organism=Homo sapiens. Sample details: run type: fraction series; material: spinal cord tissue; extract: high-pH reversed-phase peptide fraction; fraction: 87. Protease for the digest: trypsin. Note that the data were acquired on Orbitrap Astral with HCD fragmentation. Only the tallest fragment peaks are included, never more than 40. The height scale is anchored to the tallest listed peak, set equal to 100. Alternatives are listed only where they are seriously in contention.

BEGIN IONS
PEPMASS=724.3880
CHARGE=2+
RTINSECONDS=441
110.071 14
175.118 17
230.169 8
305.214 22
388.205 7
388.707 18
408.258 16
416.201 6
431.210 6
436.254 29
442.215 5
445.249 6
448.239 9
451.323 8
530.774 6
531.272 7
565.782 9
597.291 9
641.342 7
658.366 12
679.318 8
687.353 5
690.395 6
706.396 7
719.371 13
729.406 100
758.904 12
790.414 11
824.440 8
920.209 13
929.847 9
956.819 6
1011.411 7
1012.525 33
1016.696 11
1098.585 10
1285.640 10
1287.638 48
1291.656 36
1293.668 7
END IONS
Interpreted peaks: 175.118 [y1 +R] | 448.239 [y3 +C[+57.0215]L] | 658.366 [y5 +PL] | 729.406 [y6 +A] | 1012.525 [y9 +PAD] | 436.254 [b1 +[+304.2071]-M] | 719.371 [b4 +PAD] | 790.414 [b5 +A] | 431.210 [y3-NH3] | 641.342 [y5-NH3] | 408.258 [a1] | 305.214 [intact tag]
Assignment: [+304.2071]-MPADAPLC[+57.0215]LR, 99%
Elemental formula: C56[13C]7H107N15[15N]2O17S2 | Monoisotopic mass: 1446.7648 Da | Share of listed intensity explained: 47% | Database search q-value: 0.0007 | Protein match: Fibromodulin (FMOD, Q06828) | Location: 360-369